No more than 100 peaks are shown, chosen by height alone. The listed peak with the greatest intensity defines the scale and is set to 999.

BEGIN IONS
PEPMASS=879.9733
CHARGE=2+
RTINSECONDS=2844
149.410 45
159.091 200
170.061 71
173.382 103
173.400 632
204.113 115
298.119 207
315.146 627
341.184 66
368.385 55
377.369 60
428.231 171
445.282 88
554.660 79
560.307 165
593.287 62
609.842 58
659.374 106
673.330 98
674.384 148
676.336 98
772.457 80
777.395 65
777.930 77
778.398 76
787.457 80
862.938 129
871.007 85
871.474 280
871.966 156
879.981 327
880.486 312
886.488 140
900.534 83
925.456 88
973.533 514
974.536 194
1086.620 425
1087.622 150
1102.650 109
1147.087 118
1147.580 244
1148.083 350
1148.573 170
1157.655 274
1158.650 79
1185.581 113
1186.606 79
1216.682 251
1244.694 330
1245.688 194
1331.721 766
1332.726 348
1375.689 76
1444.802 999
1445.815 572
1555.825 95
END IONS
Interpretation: WQLSSALSNLVDNAIK - 0.99
Mods: none
Precursor error: +0.5 ppm
Protein match: Sensor-like histidine kinase SenX3 (senX3, A0A0D8FR34)
Residues: 230-245
Organism: Ferrimicrobium acidiphilum
Fragment annotation:
- 159.09: imm. W
- 298.12: b2-NH3
- 315.15: b2
- 428.23: b3
- 445.28: y4
- 560.31: y5
- 659.37: y6
- 673.33: b6
- 772.46: y7
- 777.93: y15-H2O++
- 879.98: precursor++
- 880.49: precursor++ isotope
- 973.53: y9
- 974.54: y9 isotope
- 1086.62: y10
- 1087.62: y10 isotope
- 1157.66: y11
- 1158.65: y11 isotope
- 1244.69: y12
- 1245.69: y12 isotope
- 1331.72: y13
- 1332.73: y13 isotope
- 1444.80: y14
- 1445.82: y14 isotope
- 1555.83: y15-NH3

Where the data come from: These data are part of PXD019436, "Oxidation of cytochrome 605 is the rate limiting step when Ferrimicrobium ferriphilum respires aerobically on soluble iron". The sample originates from Ferrimicrobium acidiphilum DSM 19497. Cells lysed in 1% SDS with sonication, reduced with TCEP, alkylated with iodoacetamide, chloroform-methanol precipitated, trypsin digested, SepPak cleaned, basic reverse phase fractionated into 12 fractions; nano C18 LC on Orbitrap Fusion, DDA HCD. Recorded for this sample: run type: fraction series; strain: DSM 19497; material: cells; fraction: basic reverse phase fraction 05. The proteins underwent trypsin digestion. Mass spectrometer Orbitrap Fusion, fragmentation HCD.